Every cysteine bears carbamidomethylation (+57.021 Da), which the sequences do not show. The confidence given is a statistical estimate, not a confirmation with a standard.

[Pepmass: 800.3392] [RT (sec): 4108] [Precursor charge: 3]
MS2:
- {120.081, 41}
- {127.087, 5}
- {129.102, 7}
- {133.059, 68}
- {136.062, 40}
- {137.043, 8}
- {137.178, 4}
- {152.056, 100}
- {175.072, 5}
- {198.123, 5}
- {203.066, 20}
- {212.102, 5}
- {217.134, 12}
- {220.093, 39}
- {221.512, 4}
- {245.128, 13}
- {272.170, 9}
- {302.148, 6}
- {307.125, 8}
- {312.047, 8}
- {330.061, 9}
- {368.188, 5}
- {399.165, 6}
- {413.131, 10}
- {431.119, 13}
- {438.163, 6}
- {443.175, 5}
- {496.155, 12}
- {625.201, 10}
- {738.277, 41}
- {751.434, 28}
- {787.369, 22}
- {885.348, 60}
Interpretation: RGS[Phospho]DELFSTCVTNGPFIMSSN (confidence 0.90)
Modified residues: phosphorylation on S3; Precursor mass error: -0.5 ppm; Matched intensity: 58%; Bonds covered: 8 of 20; Taxon: Homo sapiens; Neutral mass: 2397.996 Da; Order taken from the database: R1-D4, S8-I17
Assignments: 133.06 (y1) | 220.09 (y2) | 307.13 (y3) | 438.16 (y4) | 496.16 (b4) | 625.20 (b5) | 738.28 (b6) | 885.35 (b7) | 443.18 (b7^2) | 203.07 (y2-17) | 787.37 (b7-98) | 175.07 (int. SS) | 217.13 (int. PF-28) | 245.13 (int. PF) | 302.15 (int. GPF) | 120.08 (immonium F)

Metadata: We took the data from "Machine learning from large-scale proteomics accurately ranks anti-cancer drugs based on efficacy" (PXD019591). The sample analysed here came from Homo sapiens. Sample conditions: material: cancer cell line. The protein sample was treated with trypsin for digestion. MS used: Q Exactive Plus.